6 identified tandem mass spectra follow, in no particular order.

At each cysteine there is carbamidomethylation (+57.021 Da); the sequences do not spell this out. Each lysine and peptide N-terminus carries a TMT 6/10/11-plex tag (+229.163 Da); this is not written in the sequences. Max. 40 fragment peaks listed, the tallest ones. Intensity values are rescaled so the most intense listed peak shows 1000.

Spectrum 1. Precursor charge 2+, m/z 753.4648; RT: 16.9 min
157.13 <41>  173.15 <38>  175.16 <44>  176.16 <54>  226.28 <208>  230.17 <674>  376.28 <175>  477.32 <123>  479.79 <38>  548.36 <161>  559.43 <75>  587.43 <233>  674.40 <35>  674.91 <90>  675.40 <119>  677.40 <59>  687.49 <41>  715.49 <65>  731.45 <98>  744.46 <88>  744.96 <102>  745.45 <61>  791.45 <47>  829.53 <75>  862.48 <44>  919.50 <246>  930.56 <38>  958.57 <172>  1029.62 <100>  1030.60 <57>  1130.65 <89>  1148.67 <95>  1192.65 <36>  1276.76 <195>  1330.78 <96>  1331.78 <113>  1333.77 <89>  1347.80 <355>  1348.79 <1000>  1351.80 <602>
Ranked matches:
1) KGANEATK [high, 99%]
Precursor error: -2.1 ppm
Share of listed intensity explained: 43%
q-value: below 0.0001
Residues whose order the peaks leave open: none
Ions assigned: 230.17 [intact tag]; 376.28 [y1]; 477.32 [y2]; 479.79 [b5(2+)]; 548.36 [y3]; 559.43 [a1]; 587.43 [b1]; 677.40 [y4]; 687.49 [a3]; 715.49 [b3]; 744.46 [p-H2O(2+)]; 744.96 [p-H2O(2+) M+1]; 791.45 [y5]; 829.53 [b4]; 862.48 [y6]; 919.50 [y7]; 958.57 [b5]; 1029.62 [b6]; 1130.65 [b7]

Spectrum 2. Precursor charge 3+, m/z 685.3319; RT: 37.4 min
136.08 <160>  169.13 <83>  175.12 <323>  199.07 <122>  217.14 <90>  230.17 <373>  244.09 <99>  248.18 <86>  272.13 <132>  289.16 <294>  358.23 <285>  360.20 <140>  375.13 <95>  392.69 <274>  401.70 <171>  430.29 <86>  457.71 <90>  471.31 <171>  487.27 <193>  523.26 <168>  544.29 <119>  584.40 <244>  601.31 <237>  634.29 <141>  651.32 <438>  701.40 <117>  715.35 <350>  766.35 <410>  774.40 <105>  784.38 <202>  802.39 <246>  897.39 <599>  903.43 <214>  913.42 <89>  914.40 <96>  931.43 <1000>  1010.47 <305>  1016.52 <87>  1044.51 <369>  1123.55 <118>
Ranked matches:
1) QEGGNSELIMDQYANR [high, 99%]
Precursor error: +0.1 ppm
Share of listed intensity explained: 79%
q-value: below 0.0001
Residues whose order the peaks leave open: none
Ions assigned: 136.08 [imm Y]; 175.12 [y1]; 230.17 [intact tag]; 244.09 [internal DQ]; 272.13 [y2-NH3]; 289.16 [y2]; 358.23 [b1]; 360.20 [y3]; 487.27 [b2]; 523.26 [y4]; 544.29 [b3]; 601.31 [b4]; 634.29 [y5-NH3]; 651.32 [y5]; 715.35 [b5]; 766.35 [y6]; 774.40 [a6]; 802.39 [b6]; 897.39 [y7]; 903.43 [a7]; 913.42 [b7-H2O]; 914.40 [b7-NH3]; 931.43 [b7]; 1010.47 [y8]; 1016.52 [a8]; 1044.51 [b8]; 1123.55 [y9]

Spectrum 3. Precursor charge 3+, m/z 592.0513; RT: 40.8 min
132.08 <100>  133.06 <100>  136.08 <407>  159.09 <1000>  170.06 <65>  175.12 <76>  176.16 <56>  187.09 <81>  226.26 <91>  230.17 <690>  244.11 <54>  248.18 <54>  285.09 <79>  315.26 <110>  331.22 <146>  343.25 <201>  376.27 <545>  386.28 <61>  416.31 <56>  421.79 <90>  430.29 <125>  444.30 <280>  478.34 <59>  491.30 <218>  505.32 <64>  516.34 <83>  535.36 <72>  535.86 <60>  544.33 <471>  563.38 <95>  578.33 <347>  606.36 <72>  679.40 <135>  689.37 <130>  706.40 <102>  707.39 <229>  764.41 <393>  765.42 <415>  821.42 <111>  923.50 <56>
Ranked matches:
1) KLAALNVTEK [fairly high, 90%]
Precursor error: -0.7 ppm
Share of listed intensity explained: 22%
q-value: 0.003
Residues whose order the peaks leave open: K1-A3
Ions assigned: 230.17 [intact tag]; 376.27 [y1]; 386.28 [b3(2+)]; 421.79 [b4(2+)]; 478.34 [b5(2+)]; 505.32 [y2]; 535.36 [b6(2+)]; 606.36 [y3]

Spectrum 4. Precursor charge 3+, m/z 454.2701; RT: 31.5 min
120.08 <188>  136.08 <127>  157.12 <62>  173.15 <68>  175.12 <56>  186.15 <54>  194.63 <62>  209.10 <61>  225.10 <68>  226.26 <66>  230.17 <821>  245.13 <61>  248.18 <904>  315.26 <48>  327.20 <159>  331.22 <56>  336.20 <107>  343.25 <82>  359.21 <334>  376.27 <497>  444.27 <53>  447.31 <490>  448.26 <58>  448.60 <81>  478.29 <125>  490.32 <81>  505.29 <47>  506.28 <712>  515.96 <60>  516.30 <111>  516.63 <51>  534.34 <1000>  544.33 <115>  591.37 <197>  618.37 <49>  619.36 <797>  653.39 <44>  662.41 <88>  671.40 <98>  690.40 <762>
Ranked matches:
1) EFLAHSAK [high, 99%]
Precursor error: -2.3 ppm
Share of listed intensity explained: 76%
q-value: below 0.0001
Residues whose order the peaks leave open: none
Ions assigned: 120.08 [imm F]; 209.10 [internal AH]; 225.10 [internal HS]; 230.17 [intact tag]; 327.20 [y4-H2O(2+)]; 331.22 [a1]; 336.20 [y4(2+)]; 359.21 [b1]; 376.27 [y1]; 447.31 [y2]; 448.26 [p-H2O(3+)]; 448.60 [p-NH3(3+)]; 478.29 [a2]; 506.28 [b2]; 534.34 [y3]; 591.37 [a3]; 619.36 [b3]; 653.39 [y4-H2O]; 662.41 [a4]; 671.40 [y4]; 690.40 [b4]

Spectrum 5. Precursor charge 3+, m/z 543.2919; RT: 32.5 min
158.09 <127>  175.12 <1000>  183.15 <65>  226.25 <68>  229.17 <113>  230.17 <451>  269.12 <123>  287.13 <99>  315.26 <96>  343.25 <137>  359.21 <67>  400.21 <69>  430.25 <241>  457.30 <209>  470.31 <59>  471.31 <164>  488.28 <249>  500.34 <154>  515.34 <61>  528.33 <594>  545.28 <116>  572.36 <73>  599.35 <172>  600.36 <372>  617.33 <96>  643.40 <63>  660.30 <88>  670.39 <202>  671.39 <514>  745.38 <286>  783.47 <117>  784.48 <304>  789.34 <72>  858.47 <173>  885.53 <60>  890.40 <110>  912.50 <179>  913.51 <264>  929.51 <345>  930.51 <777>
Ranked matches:
1) GLGAPLTEDQQNR [high, 98%]
Precursor error: +0.6 ppm
Share of listed intensity explained: 34%
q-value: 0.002
Residues whose order the peaks leave open: G1-G3, P5-L6, Q10-N12
Ions assigned: 158.09 [y1-NH3]; 175.12 [y1]; 230.17 [intact tag]; 457.30 [b3]; 500.34 [a4]; 528.33 [b4]; 545.28 [y4]; 660.30 [y5]; 789.34 [y6]; 890.40 [y7]

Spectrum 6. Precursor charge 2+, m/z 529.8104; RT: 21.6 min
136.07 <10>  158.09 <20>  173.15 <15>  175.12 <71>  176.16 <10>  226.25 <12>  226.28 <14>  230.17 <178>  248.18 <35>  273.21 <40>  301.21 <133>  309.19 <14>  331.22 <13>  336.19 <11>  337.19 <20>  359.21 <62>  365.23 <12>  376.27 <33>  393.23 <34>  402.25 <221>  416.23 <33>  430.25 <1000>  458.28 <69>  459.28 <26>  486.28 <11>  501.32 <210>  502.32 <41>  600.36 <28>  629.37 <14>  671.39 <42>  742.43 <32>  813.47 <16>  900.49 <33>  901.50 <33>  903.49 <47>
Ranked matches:
1) AEVAAAAAR [high, 99%]
Precursor error: -1.9 ppm
Share of listed intensity explained: 77%
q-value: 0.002
Residues whose order the peaks leave open: V3-A4
Ions assigned: 158.09 [y1-NH3]; 175.12 [y1]; 230.17 [intact tag]; 273.21 [a1]; 301.21 [b1]; 402.25 [a2]; 430.25 [b2]; 501.32 [a3]; 600.36 [b4]; 629.37 [y7]; 671.39 [b5]; 742.43 [b6]; 813.47 [b7]

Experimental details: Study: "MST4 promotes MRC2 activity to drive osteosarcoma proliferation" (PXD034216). Organism of origin: Homo sapiens. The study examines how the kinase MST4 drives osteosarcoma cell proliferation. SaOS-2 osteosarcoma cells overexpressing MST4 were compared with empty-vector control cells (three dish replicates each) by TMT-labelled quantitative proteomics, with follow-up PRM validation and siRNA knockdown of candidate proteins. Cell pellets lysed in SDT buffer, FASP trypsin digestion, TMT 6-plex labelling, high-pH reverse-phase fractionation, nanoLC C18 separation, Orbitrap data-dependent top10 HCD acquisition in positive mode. Recorded for this sample: strain: SaOS-2; material: osteosarcoma cells; tmt mix: MST4 overexpression and empty vector control, three replicates each. Proteolytic enzyme: trypsin. Instrument: Orbitrap Fusion (fragmentation by HCD).